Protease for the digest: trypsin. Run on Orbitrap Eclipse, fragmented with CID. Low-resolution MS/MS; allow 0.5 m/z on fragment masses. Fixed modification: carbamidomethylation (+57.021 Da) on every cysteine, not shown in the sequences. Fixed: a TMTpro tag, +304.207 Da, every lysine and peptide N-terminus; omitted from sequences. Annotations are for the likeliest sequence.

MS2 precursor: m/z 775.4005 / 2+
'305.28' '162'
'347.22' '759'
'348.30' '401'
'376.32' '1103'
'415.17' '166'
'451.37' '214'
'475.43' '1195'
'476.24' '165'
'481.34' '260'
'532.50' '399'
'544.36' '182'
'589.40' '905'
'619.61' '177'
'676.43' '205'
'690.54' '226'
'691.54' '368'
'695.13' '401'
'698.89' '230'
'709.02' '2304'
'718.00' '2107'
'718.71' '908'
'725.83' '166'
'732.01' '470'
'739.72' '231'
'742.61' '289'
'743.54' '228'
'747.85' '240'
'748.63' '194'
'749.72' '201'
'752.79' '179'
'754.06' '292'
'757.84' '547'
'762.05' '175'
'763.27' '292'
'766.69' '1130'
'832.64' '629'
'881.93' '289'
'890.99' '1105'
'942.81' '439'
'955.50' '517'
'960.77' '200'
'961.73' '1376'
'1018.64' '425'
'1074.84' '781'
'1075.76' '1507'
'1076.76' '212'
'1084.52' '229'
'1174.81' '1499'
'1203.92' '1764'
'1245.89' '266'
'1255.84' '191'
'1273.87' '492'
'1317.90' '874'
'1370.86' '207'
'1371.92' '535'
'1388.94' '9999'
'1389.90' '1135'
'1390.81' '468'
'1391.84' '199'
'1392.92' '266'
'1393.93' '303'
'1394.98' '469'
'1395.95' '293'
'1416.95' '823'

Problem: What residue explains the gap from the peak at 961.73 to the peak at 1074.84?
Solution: The difference is 113.11, which corresponds to leucine or isoleucine (L/I), residue mass 113.08.

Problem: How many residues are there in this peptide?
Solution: Length: 11 residues.

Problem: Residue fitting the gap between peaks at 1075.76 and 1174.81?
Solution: The gap amounts to 99.05; the matching residue is valine (V) at residue mass 99.07.

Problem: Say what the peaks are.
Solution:
347.22 → y3
376.32 → b1
475.43 → b2
532.50 → b3
589.40 → y5
690.54 → a4
709.02 → b10++
718.71 → b4
766.69 → parent-H2O++
961.73 → b6
1018.64 → y8
1074.84 → b7
1075.76 → y9
1076.76 → y9 M+1
1174.81 → y10
1203.92 → b8
1388.94 → a10
1416.95 → b10

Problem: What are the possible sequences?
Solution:
1. AVGWNELEGRD	secure, 99%

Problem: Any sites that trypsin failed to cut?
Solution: The count is 1, after R10.

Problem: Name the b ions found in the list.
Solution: b1, b2, b3, b4, b6, b7, b8 and b10.